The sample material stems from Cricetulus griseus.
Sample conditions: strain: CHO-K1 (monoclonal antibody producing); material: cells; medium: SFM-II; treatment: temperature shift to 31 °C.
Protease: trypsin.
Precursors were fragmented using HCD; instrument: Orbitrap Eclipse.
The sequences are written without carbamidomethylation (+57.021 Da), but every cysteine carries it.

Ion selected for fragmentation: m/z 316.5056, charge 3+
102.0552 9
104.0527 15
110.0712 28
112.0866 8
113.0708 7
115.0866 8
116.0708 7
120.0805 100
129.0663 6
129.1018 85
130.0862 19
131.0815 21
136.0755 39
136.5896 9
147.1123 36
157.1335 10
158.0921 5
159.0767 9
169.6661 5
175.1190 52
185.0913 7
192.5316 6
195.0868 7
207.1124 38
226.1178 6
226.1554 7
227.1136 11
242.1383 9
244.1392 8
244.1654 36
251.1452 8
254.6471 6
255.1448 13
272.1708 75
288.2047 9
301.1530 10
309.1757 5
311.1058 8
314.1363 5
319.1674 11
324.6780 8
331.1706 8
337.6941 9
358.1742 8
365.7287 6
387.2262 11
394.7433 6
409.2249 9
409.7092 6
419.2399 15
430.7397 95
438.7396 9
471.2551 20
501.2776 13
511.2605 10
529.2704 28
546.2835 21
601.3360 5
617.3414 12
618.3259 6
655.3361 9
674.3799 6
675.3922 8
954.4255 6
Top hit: SSRPTFPR
Certainty: 0.99
Mods: none
Calculated mass: 946.4985 Da
Bond coverage: 6 of 7
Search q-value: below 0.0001
Stretches of unproven order: P4-T5
Peak annotations:
ion	m/z
y1+	175.1190
y2+	272.1708
y2++	136.5896
y3+	419.2399
y5+	617.3414
y5++	309.1757
y6++	387.2262
y7++	430.7397
b3+	331.1706
b5+	529.2704
y1-NH3+	158.0921
y2-NH3+	255.1448
b5-H2O+	511.2605
a5+	501.2776
R-NH3 immonium	112.0866
F immonium	120.0805